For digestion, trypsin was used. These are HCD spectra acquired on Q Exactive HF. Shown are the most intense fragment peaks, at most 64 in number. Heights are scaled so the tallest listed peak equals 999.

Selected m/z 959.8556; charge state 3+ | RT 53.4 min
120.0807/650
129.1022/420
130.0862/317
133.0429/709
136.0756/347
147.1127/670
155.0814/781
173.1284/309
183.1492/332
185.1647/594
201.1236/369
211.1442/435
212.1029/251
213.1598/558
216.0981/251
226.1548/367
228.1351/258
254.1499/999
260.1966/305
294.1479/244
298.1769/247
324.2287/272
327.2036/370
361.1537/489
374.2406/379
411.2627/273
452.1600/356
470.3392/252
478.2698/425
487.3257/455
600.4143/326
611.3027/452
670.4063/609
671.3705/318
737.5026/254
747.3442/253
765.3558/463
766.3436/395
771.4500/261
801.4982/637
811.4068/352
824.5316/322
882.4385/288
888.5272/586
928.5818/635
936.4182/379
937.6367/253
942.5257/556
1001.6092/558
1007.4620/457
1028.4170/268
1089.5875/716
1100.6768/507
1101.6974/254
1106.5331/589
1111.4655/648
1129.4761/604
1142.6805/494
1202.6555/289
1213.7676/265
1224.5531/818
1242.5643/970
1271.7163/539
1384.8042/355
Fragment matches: 147.1127 y1; 294.1479 y2; 478.2698 y4; 801.4982 y7; 888.5272 y8; 1001.6092 y9; 1100.6768 y10; 1213.7676 y11; 201.1236 b2; 361.1537 b3; 765.3558 b6; 129.1022 y1-H2O; 130.0862 y1-NH3; 747.3442 b6-H2O; 173.1284 a2; 298.1769 LPS internal; 324.2287 PLI internal; 411.2627 LPSL internal; 452.1600 C[+57.0215]YQ internal; 133.0429 C(cam) immonium; 136.0756 Y immonium
Sequences that fit:
1. SLC[+57.0215]YQLPSLLMEGTAIVISPLIALM[+15.9949]K - 0.90
Mods: carbamidomethylation on C3 and oxidation on M25; Formula: C130H221N29O37S3; Precursor mass error: -0.5 ppm; Intensity explained: 31%; Bonds covered: 11 of 25; Observed mass: 2876.545 Da